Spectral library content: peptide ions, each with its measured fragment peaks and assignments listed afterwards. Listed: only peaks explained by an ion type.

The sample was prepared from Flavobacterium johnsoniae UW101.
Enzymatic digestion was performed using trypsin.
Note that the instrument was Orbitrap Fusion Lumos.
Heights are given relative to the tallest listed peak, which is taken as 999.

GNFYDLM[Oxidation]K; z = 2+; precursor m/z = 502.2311
- 120.080 / 993 [immonium F]
- 129.102 / 395 [y1-H2O]
- 130.086 / 165 [y1-NH3]
- 136.075 / 523 [immonium Y]
- 147.113 / 561 [y1]
- 155.045 / 370 [b2-NH3]
- 172.071 / 999 [b2]
- 294.148 / 427 [y2]
- 407.233 / 243 [y3]
- 458.260 / 633 [y4-CH4SO]
- 522.260 / 623 [y4]
- 539.219 / 210 [int(YDLM[Oxidation])]
- 621.323 / 552 [y5-CH4SO]
- 685.322 / 813 [y5]
- 768.393 / 311 [y6-CH4SO]
- 832.393 / 357 [y6]
Estimated confidence: 99%

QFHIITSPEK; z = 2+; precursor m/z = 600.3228
- 110.071 / 403 [immonium H]
- 120.080 / 30 [immonium F]
- 129.102 / 320 [y1-H2O]
- 130.086 / 255 [y1-NH3]
- 147.112 / 506 [y1]
- 199.107 / 82 [int(PE-CO)]
- 223.155 / 220 [int(HI-CO)]
- 227.102 / 212 [int(PE)]
- 248.139 / 258 [a2]
- 251.149 / 159 [int(HI)]
- 258.123 / 440 [b2-H2O]
- 258.145 / 88 [y2-H2O]
- 276.154 / 102 [y2]
- 285.134 / 78 [int(FH)]
- 314.135 / 60 [int(SPE)]
- 355.196 / 94 [y3-H2O]
- 364.234 / 79 [int(HII)]
- 373.207 / 992 [y3]
- 395.182 / 383 [b3-H2O]
- 396.166 / 643 [b3-NH3]
- 413.192 / 431 [b3]
- 442.229 / 71 [y4-H2O]
- 453.755 / 47 [y8-H2O^2]
- 460.239 / 422 [y4]
- 462.761 / 549 [y8^2]
- 508.267 / 188 [b4-H2O]
- 509.250 / 345 [b4-NH3]
- 526.274 / 105 [b4]
- 536.294 / 105 [y9^2]
- 561.286 / 525 [y5]
- 591.318 / 543 [prec-H2O^2]
- 591.816 / 786 [prec-NH3^2]
- 621.347 / 70 [b5-H2O]
- 622.336 / 196 [b5-NH3]
- 639.362 / 114 [b5]
- 656.364 / 120 [y6-H2O]
- 674.370 / 999 [y6]
- 769.447 / 54 [y7-H2O]
- 787.454 / 898 [y7]
- 809.432 / 137 [b7-H2O]
- 810.420 / 108 [b7-NH3]
- 1035.526 / 114 [b9-H2O]
- 1036.514 / 113 [b9-NH3]
- 1071.584 / 50 [y9]
Estimated confidence: 99%

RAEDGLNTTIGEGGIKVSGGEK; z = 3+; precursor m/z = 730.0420
- 420.203 / 161 [b8-H2O^2]
- 429.209 / 113 [b8^2]
- 470.726 / 179 [b9-H2O^2]
- 477.232 / 584 [y5]
- 559.294 / 188 [y12^2]
- 576.304 / 326 [y6]
- 642.316 / 309 [b6]
- 704.391 / 183 [y7]
- 724.367 / 129 [prec-NH3^3]
- 756.359 / 315 [b7]
- 839.400 / 141 [b8-H2O]
- 857.398 / 119 [b8]
- 874.500 / 149 [y9]
- 930.459 / 127 [a9]
- 931.512 / 396 [y10]
- 940.449 / 169 [b9-H2O]
- 958.452 / 521 [b9]
- 1060.561 / 191 [y11]
- 1071.534 / 137 [b10]
- 1099.566 / 107 [y12-H2O]
- 1117.578 / 999 [y12]
- 1230.660 / 234 [y13]
Estimated confidence: 99%

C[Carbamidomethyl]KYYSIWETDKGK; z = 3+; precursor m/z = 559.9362
- 147.113 / 364 [y1]
- 159.092 / 999 [immonium W]
- 173.128 / 882 [int(SI-CO)]
- 186.124 / 189 [y2-H2O]
- 201.124 / 231 [int(SI)]
- 330.172 / 201 [y6-H2O^2]
- 332.230 / 505 [y3]
- 423.703 / 269 [y7-NH3^2]
- 548.304 / 558 [y5]
- 659.341 / 231 [y6-H2O]
- 677.347 / 581 [y6]
- 702.292 / 366 [b5]
- 815.378 / 484 [b6]
- 863.429 / 544 [y7]
Estimated confidence: 99%